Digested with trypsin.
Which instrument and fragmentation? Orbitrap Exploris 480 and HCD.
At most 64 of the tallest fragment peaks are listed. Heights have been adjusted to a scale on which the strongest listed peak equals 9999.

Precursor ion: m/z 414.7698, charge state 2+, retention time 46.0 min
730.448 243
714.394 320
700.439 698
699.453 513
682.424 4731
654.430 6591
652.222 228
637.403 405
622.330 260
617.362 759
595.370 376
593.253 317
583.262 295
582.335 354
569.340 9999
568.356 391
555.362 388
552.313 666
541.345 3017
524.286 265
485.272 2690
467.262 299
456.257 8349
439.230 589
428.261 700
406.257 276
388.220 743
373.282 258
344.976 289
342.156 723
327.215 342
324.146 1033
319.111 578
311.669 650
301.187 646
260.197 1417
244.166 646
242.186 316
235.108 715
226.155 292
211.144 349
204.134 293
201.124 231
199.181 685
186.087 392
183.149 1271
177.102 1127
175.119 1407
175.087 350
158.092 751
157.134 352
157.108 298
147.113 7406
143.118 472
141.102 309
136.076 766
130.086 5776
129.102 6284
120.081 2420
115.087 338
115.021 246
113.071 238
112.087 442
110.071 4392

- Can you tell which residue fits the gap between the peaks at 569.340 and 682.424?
  The match is leucine or isoleucine (L/I): gap 113.084, residue mass 113.084.

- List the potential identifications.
  RLGELLK
Posterior probability: 95%

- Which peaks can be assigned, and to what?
  147.113 is y1, 260.197 is y2, 373.282 is y3, 327.215 is b3, 456.257 is b4, 569.340 is b5, 682.424 is b6, 129.102 is y1-H2O, 130.086 is y1-NH3, 242.186 is y2-H2O, 439.230 is b4-NH3, 552.313 is b5-NH3, 428.261 is a4, 541.345 is a5, 654.430 is a6, 406.257 is prec-NH3++, 112.087 is imm R-NH3

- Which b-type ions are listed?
  b3, b4, b5 and b6.

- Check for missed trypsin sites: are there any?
  1 missed, following R1.

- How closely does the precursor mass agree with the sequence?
  The calculated m/z is 414.7687, so the error is +2.6 ppm.